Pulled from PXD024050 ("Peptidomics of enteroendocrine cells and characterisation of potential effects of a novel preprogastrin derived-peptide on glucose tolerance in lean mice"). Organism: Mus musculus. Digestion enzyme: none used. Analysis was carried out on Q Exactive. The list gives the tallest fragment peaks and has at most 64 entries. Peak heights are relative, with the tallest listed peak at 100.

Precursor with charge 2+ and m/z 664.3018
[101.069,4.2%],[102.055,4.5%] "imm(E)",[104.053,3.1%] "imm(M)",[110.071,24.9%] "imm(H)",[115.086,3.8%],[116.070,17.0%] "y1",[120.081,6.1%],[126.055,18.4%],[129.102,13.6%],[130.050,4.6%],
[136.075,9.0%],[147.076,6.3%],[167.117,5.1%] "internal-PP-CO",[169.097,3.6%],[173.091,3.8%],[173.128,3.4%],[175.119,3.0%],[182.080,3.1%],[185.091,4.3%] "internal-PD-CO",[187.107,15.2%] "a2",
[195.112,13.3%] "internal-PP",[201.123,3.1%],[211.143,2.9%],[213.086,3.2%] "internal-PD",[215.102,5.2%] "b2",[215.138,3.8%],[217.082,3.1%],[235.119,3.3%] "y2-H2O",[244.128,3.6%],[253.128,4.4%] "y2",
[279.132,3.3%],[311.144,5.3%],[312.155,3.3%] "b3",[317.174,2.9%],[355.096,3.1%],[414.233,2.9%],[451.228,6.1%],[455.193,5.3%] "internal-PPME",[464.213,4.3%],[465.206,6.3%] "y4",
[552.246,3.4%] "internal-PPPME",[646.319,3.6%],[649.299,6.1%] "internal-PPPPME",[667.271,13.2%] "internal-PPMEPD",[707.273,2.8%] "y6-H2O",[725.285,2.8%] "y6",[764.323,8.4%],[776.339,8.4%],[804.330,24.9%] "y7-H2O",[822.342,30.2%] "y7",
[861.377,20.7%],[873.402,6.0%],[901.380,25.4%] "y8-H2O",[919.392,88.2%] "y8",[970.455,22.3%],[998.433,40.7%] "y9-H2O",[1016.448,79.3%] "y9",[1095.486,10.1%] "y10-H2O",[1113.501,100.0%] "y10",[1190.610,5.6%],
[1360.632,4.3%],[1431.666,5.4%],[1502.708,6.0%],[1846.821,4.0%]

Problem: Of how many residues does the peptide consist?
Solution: Residues: 12.

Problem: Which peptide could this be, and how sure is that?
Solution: DVPPPPMEPDHP (confidence 99%)

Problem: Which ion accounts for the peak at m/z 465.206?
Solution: The m/z 465.206 peak is y4, meaning the last 4 residues (PDHP), charge 1+.

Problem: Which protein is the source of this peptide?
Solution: Phosphoglycerate mutase 1 (Pgam1, Q9DBJ1), residues 120 to 131.